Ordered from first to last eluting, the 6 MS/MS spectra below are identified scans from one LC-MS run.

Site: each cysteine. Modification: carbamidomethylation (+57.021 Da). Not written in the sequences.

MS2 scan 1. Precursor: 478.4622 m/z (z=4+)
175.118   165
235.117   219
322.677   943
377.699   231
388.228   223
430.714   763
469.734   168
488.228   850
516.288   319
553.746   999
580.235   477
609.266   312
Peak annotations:
175.118,y1
322.677,y5 2+
430.714,y7 2+
488.228,y8 2+
553.746,y9 2+
580.235,b5
609.266,y10-NH3 2+
235.117,int. PH
Best candidate: SPHEEPQMDTDSERPR [90%]
Theoretical neutral mass: 1909.8225 Da
Matched intensity: 83%
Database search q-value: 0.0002
Precursor neutral mass: 1909.820 Da
Termini: one end was not made by the enzyme

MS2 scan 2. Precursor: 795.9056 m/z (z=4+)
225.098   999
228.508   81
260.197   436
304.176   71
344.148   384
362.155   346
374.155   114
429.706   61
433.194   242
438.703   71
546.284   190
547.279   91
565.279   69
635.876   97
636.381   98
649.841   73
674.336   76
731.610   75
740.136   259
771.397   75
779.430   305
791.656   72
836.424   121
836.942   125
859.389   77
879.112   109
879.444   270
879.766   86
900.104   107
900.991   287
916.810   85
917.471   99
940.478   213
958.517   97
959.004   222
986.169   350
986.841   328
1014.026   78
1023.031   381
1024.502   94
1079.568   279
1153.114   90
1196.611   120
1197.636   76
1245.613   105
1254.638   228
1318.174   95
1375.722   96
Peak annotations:
260.197,y2
635.876,y10 2+
779.430,y13 2+
836.942,y14 2+
900.991,y15 2+
958.517,y16 2+
1023.031,y17 2+
1079.568,y18 2+
1153.114,y19 2+
1196.611,y20 2+
836.424,y21 3+
1318.174,y23 2+
879.112,y23 3+
916.810,y24 3+
940.478,y25 3+
986.169,y26 3+
225.098,b2
362.155,b3
433.194,b4
546.284,b5
674.336,b7
438.703,b9 2+
1014.026,y17-H2O 2+
1245.613,y21-NH3 2+
344.148,b3-H2O
791.656,precursor-NH3 4+
636.381,y10 2+ isotope
879.444,y23 3+ isotope
Best candidate: SHHALGAN(deam)SFIEDKDTGELRRPHHVDLK [85%] / SHHALGANSFIEDKDTGELRRPHHVDLK with an M+1 precursor [10%]
A deamidated peptide is hard to tell from a heavier isotope of the unmodified one.
Theoretical neutral mass: 3179.5861 Da
Matched intensity: 72%
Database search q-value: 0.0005
Precursor neutral mass: 3179.593 Da

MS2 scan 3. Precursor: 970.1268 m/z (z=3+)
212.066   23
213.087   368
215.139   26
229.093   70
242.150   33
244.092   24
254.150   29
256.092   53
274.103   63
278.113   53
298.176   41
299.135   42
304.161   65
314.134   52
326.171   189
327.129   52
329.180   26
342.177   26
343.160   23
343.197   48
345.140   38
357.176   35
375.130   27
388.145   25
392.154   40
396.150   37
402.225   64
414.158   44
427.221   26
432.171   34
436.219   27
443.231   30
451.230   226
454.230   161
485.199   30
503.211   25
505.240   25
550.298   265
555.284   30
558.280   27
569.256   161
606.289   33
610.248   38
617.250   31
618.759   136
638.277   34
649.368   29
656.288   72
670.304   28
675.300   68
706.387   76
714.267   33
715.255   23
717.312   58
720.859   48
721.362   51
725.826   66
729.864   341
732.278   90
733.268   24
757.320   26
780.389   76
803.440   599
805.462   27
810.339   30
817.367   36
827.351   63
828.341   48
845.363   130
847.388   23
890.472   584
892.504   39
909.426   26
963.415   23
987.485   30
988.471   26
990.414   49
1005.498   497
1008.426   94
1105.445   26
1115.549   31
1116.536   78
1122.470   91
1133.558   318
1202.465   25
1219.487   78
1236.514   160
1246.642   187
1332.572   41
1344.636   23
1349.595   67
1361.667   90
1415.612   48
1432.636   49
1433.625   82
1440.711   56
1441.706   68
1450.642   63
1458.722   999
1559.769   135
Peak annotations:
304.161,y2
451.230,y3
550.298,y4
649.368,y5
706.387,y6
803.440,y7
402.225,y7 2+
890.472,y8
1005.498,y9
1133.558,y10
1246.642,y11
1361.667,y12
1458.722,y13
729.864,y13 2+
1559.769,y14
780.389,y14 2+
274.103,b3
345.140,b4
432.171,b5
503.211,b6
617.250,b7
732.278,b8
845.363,b9
1008.426,b10
1122.470,b11
1236.514,b12
1349.595,b13
1450.642,b14
987.485,y9-H2O
988.471,y9-NH3
1115.549,y10-H2O
1116.536,y10-NH3
558.280,y10-H2O 2+
1344.636,y12-NH3
1440.711,y13-H2O
1441.706,y13-NH3
720.859,y13-H2O 2+
256.092,b3-H2O
327.129,b4-H2O
414.158,b5-H2O
485.199,b6-H2O
714.267,b8-H2O
715.255,b8-NH3
827.351,b9-H2O
828.341,b9-NH3
990.414,b10-H2O
1105.445,b11-NH3
1219.487,b12-NH3
1332.572,b13-NH3
1432.636,b14-H2O
1433.625,b14-NH3
817.367,a9
213.087,int. PD
215.139,int. LT
229.093,int. NN
242.150,int. LQ
244.092,int. QD
254.150,int. PGV
278.113,int. YN
314.134,int. TPD
326.171,int. PDL
329.180,int. NLT
342.177,int. NNL
343.160,int. NDL
357.176,int. DLQ
388.145,int. SAND
392.154,int. YNN
427.221,int. LTPD
454.230,int. PDLQ
505.240,int. LYNN
569.256,int. PDLQD
656.288,int. PDLQDS
721.362,y13-H2O 2+ isotope
Best candidate: AN(deam)SASANDLYNNLTPDLQDSPGVVFER [95%]
Theoretical neutral mass: 2907.3523 Da
Matched intensity: 88%
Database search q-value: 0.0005
Precursor neutral mass: 2907.359 Da

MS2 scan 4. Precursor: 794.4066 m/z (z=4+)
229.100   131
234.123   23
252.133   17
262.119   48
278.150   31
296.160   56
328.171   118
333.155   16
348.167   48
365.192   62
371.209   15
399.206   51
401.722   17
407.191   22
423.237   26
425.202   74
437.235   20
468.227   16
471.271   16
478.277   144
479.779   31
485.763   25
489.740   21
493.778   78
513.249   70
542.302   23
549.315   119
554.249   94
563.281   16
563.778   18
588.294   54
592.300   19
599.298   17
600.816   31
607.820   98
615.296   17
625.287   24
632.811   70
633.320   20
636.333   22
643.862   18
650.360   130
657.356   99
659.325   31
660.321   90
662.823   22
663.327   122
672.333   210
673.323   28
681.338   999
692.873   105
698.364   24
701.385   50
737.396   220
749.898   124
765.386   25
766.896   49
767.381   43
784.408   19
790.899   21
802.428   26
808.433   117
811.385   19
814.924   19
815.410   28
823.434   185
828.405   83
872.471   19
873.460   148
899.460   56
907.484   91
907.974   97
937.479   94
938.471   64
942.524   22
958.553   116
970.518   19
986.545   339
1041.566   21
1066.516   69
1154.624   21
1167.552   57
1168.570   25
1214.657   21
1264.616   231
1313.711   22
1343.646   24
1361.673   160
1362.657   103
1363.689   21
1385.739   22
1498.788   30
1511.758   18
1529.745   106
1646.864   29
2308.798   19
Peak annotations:
365.192,y2
478.277,y3
549.315,y4
650.360,y5
737.396,y6
808.433,y7
937.479,y8
1066.516,y9
1167.552,y10
1264.616,y11
632.811,y11 2+
1361.673,y12
681.338,y12 2+
1529.745,y14
765.386,y14 2+
588.294,b5
802.428,b7
401.722,b7 2+
873.460,b8
437.235,b8 2+
986.545,b9
493.778,b9 2+
542.302,b10 2+
1214.657,b11
607.820,b11 2+
1313.711,b12
657.356,b12 2+
692.873,b13 2+
1498.788,b14
749.898,b14 2+
823.434,b15 2+
907.484,b17 2+
348.167,y2-NH3
1343.646,y12-H2O
672.333,y12-H2O 2+
1511.758,y14-H2O
784.408,b7-H2O
814.924,b15-NH3 2+
958.553,a9
229.100,int. PM
234.123,int. NF-CO
262.119,int. NF
278.150,int. PPT-H2O
296.160,int. PPT
328.171,int. PMV
333.155,int. ANF
399.206,int. PMVA
425.202,int. PPTE
513.249,int. PMVAN
554.249,int. PPTEE
625.287,int. PPTEEA
660.321,int. PMVANF
Best candidate: RKGMDTLALPMVANFPAPPTEEASTAIW(kyn)R [90%]
Theoretical neutral mass: 3173.6002 Da
Matched intensity: 79%
Precursor neutral mass: 3173.597 Da

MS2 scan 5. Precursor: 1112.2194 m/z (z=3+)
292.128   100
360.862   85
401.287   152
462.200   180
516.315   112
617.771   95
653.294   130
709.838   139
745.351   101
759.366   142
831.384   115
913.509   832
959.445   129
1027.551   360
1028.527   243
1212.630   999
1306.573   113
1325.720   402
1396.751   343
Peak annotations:
401.287,y3
516.315,y4
913.509,y8
1027.551,y9
1212.630,y11
1325.720,y12
1396.751,y13
462.200,b5
759.366,b8
959.445,b10
292.128,int. YQ
Best candidate: FGGAEPVTAEGAM(ox)ALASAYQAIGQNPQATDLIR [90%]
Theoretical neutral mass: 3333.6300 Da
Matched intensity: 79%
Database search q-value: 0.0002
Precursor neutral mass: 3333.636 Da
Termini: one end was not made by the enzyme

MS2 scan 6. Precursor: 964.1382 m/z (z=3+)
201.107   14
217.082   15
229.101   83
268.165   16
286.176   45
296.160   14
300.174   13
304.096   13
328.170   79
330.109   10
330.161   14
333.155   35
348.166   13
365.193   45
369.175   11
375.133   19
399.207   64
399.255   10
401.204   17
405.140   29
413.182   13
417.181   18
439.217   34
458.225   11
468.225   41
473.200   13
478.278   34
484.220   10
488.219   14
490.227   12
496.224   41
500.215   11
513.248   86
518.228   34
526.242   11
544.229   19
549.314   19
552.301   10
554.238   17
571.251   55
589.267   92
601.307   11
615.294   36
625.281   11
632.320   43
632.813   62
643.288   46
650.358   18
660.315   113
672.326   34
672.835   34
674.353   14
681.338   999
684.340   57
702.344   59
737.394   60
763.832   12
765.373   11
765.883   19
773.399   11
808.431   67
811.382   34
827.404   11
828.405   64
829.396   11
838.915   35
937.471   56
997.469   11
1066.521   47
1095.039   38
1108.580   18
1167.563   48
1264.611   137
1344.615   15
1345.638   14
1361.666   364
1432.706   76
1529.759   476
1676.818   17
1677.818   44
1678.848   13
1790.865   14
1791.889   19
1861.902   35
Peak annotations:
365.193,y2
478.278,y3
549.314,y4
650.358,y5
737.394,y6
808.431,y7
937.471,y8
1066.521,y9
1167.563,y10
1264.611,y11
632.813,y11 2+
681.338,y12 2+
1432.706,y13
765.373,y14 2+
1676.818,y15
838.915,y15 2+
1790.865,y16
1861.902,y17
1095.039,y20 2+
304.096,b3
405.140,b4
518.228,b5
589.267,b6
702.344,b7
1361.666,b13
1529.759,b15
348.166,y2-NH3
672.326,y12-H2O 2+
672.835,y12-NH3 2+
500.215,b5-H2O
571.251,b6-H2O
684.340,b7-H2O
1344.615,b13-NH3
674.353,a7
201.107,int. PM-CO
217.082,int. DT
229.101,int. PM
268.165,int. TLA-H2O
286.176,int. TLA
296.160,int. PPT
328.170,int. PMV
333.155,int. ANF
399.207,int. PMVA
401.204,int. DTLA
513.248,int. PMVAN
625.281,int. PPTEEA
660.315,int. PMVANF
Best candidate: GMDTLALPMVANFPAPPTEEASTAIW(kyn)R [90%]
Theoretical neutral mass: 2889.4041 Da
Matched intensity: 83%
Precursor neutral mass: 2889.393 Da

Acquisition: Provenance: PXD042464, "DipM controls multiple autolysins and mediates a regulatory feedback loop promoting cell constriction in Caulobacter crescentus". Sample: Caulobacter vibrioides. Formaldehyde-crosslinked cells grown in M2G with xylose were lysed (French press, Triton X-100), anti-FLAG magnetic bead pull-down, on-bead trypsin digestion, C18 cleanup, LC-MS/MS on Q Exactive Plus. The sample: strain: NA1000 derivative; material: cells; extract: anti-FLAG co-immunoprecipitation after formaldehyde crosslinking. Proteolysis was carried out with trypsin. These are HCD spectra acquired on Q Exactive Plus.